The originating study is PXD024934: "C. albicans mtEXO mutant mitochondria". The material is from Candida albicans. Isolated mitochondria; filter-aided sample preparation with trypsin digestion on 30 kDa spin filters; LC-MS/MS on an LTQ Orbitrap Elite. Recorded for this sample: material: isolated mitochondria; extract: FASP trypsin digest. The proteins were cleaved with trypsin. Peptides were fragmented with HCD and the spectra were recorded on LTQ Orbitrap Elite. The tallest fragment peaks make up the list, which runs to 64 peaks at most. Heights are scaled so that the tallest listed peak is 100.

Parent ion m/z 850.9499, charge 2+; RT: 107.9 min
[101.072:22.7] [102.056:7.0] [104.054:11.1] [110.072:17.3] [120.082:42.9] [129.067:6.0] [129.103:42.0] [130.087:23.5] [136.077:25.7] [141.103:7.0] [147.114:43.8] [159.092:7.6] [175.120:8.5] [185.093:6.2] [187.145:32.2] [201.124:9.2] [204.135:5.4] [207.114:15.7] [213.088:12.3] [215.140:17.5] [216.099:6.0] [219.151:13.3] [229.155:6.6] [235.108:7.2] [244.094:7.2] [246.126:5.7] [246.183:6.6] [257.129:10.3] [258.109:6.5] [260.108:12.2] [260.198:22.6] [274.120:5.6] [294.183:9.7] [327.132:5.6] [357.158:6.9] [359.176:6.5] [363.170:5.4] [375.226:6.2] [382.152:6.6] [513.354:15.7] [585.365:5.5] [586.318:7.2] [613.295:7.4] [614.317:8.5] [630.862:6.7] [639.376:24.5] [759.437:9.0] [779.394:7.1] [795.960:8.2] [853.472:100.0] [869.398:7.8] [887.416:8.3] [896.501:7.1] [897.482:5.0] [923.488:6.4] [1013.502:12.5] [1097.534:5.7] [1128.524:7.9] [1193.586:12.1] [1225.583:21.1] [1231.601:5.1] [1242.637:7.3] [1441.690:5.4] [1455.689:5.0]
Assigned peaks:
y1: 147.114
y2: 260.198
y3: 375.226
y7: 759.437
y8: 896.501
b2: 235.108
b3: 363.170
b13: 1441.690
y1-H2O: 129.103
y1-NH3: 130.087
a2: 207.114
immonium Q: 101.072
immonium E: 102.056
immonium H: 110.072
immonium F: 120.082
Proposed peptides:
1. SFQESLLHN(deam)GVIDIK (prob. 0.90)
PTMs: deamidation on N9
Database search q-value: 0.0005
Protein match: Mitofusin (FZO1, Q59P94)
Location: 320-334
Organism: Candida albicans
Residues whose order the peaks leave open: S1-F2, E4-L7, N9-I12